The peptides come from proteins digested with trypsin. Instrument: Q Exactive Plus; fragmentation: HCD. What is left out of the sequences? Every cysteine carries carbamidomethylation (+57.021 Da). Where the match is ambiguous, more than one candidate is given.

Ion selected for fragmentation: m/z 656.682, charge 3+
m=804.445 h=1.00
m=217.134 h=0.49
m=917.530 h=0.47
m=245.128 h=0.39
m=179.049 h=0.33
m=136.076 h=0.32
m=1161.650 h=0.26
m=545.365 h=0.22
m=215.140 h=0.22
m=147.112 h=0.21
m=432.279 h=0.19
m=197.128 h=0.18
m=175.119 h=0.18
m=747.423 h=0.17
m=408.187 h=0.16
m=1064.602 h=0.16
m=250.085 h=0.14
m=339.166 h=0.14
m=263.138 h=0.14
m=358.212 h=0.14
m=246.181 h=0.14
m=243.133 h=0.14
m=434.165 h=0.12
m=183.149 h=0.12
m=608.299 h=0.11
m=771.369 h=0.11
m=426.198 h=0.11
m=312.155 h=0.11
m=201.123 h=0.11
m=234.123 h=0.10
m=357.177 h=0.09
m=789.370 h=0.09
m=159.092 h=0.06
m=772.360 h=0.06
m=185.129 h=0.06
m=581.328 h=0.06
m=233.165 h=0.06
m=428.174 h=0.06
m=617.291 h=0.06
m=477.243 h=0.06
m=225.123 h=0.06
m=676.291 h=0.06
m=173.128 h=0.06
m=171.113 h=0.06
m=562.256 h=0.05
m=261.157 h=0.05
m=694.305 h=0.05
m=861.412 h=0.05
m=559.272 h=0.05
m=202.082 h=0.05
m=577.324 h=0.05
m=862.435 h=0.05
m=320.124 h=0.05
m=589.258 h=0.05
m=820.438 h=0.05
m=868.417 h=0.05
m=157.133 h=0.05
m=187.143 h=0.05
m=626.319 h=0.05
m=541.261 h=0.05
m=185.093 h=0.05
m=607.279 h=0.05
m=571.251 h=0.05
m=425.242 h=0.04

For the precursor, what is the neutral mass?
1967.024 Da, which is the difference m/z − 1.00728 multiplied by 3.

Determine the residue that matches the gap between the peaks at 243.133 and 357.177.
For a gap of 114.044, the match is asparagine (N), with residue mass 114.043.

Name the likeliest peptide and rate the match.
1) ELNSYSIPFLGSDISVVK	99%

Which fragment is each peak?
136.076 is immonium Y, 147.112 is y1, 171.113 is int. LG, 173.128 is y3++, 201.123 is int. SI, 202.082 is int. NS, 215.140 is a2, 217.134 is int. PF-CO, 225.123 is b2-H2O, 233.165 is int. FL-CO, 243.133 is b2, 245.128 is int. PF, 246.181 is y2, 261.157 is int. FL, 339.166 is b3-H2O, 357.177 is b3, 358.212 is int. IPF, 426.198 is b4-H2O, 432.279 is y4, 545.365 is y5, 581.328 is y11++, 589.258 is b5-H2O, 617.291 is int. PFLGSD, 676.291 is b6-H2O, 694.305 is b6, 747.423 is y7, 789.370 is b7-H2O, 804.445 is y8, 917.530 is y9, 1064.602 is y10, 1161.650 is y11

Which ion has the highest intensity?
m/z 804.445 is labelled y8, which refers to the last 8 residues (GSDISVVK), charge 1+.

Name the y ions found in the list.
y1, y2, y3, y4, y5, y7, y8, y9, y10 and y11.